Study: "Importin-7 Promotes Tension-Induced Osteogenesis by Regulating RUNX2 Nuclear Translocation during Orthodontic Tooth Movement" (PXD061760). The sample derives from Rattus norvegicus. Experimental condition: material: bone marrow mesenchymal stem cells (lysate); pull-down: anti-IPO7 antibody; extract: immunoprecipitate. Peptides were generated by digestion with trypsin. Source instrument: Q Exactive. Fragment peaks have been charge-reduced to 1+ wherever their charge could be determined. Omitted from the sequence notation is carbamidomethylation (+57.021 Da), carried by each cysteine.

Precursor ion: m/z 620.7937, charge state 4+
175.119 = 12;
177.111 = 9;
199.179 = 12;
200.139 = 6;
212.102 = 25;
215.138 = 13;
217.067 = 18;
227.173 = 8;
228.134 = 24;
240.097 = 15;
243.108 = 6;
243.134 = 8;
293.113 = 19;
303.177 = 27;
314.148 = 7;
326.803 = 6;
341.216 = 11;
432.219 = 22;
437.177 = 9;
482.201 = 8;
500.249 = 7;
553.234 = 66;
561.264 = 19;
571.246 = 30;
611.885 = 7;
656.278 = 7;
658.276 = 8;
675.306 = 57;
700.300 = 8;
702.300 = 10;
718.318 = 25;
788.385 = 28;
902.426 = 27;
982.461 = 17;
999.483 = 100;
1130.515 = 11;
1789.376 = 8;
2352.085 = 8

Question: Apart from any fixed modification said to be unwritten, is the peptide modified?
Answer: No, none.

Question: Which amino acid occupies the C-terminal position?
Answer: It is arginine (R).

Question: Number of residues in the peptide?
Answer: It has 20 residues.

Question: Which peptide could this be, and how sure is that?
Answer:
1) EQQNAFYEILNMPNLNEEQR, 99%

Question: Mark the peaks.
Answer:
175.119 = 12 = y1;
177.111 = 9 = n/a;
199.179 = 12 = int. IL-CO;
200.139 = 6 = int. LN-CO;
212.102 = 25 = int. PN;
215.138 = 13 = int. EI-CO;
217.067 = 18 = n/a;
227.173 = 8 = int. IL;
228.134 = 24 = int. LN;
240.097 = 15 = b2-H2O;
243.108 = 6 = int. QN;
243.134 = 8 = int. EI;
293.113 = 19 = int. YE;
303.177 = 27 = y2;
314.148 = 7 = int. QNA;
326.803 = 6 = n/a;
341.216 = 11 = int. ILN;
432.219 = 22 = y3;
437.177 = 9 = n/a;
482.201 = 8 = b4-H2O;
500.249 = 7 = y8++;
553.234 = 66 = b5-H2O;
561.264 = 19 = y4;
571.246 = 30 = b5;
611.885 = 7 = n/a;
656.278 = 7 = n/a;
658.276 = 8 = y5-NH3;
675.306 = 57 = y5;
700.300 = 8 = b6-H2O;
702.300 = 10 = n/a;
718.318 = 25 = b6;
788.385 = 28 = y6;
902.426 = 27 = y7;
982.461 = 17 = y8-NH3;
999.483 = 100 = y8;
1130.515 = 11 = y9;
1789.376 = 8 = n/a;
2352.085 = 8 = n/a

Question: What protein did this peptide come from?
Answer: Immunoglobulin G-binding protein A (spa, P38507, Staphylococcus aureus), residues 161 to 180.

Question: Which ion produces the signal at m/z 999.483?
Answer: The peak at m/z 999.483 belongs to y8, i.e. the last 8 residues (PNLNEEQR), charge 1+.